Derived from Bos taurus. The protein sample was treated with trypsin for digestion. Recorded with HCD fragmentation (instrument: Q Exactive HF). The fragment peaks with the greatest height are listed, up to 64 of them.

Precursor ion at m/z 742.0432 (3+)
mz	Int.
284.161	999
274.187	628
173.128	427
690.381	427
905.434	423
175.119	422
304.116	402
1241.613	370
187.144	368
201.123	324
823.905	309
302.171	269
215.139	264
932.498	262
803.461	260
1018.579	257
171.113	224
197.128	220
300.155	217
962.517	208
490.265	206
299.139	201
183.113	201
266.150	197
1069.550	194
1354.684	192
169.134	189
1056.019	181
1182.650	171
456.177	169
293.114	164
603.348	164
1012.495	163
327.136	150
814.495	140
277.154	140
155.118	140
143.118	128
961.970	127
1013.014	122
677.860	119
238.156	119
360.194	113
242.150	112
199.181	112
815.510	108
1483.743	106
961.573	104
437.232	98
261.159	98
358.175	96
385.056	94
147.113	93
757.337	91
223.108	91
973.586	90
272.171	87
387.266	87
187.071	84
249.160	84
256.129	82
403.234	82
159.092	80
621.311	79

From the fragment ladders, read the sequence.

Precursor: m/z 742.0432; charge: 3+; neutral mass: 2223.108 Da.

y series, read from the C-terminus, starting from water plus a proton (19.018):
y1 175.119: +156.101 = R
y2 274.187: +99.068 = V
y3 403.234: +129.047 = E
y4 490.265: +87.031 = S
y5 603.348: +113.083 = L/I
y6 690.381: +87.033 = S
y7 803.461: +113.080 = L/I
y8 932.498: +129.037 = E
y9 1069.550: +137.052 = H
y11 1241.613: +172.063 = a gap that could be D + G
y12 1354.684: +113.071 = L/I
y13 1483.743: +129.059 = E
The last y ion falls 740.37 short of MH+, which corresponds to an unread stretch

b series, read from the N-terminus, starting from a proton (1.007):
b2 201.123: +200.116 = a gap that could be L/I + S, or T + V
b3 302.171: +101.048 = T

b 302.171 plus y 1483.743 differs from the neutral mass plus two protons by 439.21 = an unread stretch

The steps fix (200.116 Da)T(439.21 Da)EL(172.063 Da)HELSLSEVR, where a mass stands for residues that they leave open. Mass does not tell L from I, so L stands for either.

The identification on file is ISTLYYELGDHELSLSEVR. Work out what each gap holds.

200.116 Da is IS, whose residues add up to 200.116.
439.21 Da is LYY, whose residues add up to 439.211.
172.063 Da is GD, whose residues add up to 172.048.
Whole peptide: calculated 2223.106 Da, measured 2223.108.

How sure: 0.99
Fragment matches:
143.118: internal LG-CO
171.113: internal LG
173.128: a2
175.119: y1
183.113: b2-H2O
187.144: internal TL-CO
197.128: internal TL-H2O
201.123: b2
215.139: internal TL
249.160: internal LY-CO
274.187: y2
277.154: internal LY
284.161: b3-H2O
293.114: internal YE
299.139: internal YY-CO
300.155: internal ELG
302.171: b3
327.136: internal YY
403.234: y3
456.177: internal YYE
490.265: y4
603.348: y5
621.311: y11(2+)
677.860: y12(2+)
690.381: y6
803.461: y7
823.905: y14(2+)
905.434: y15(2+)
932.498: y8
961.970: y16(2+)
1012.495: y17(2+)
1056.019: y18(2+)
1069.550: y9
1241.613: y11
1354.684: y12
1483.743: y13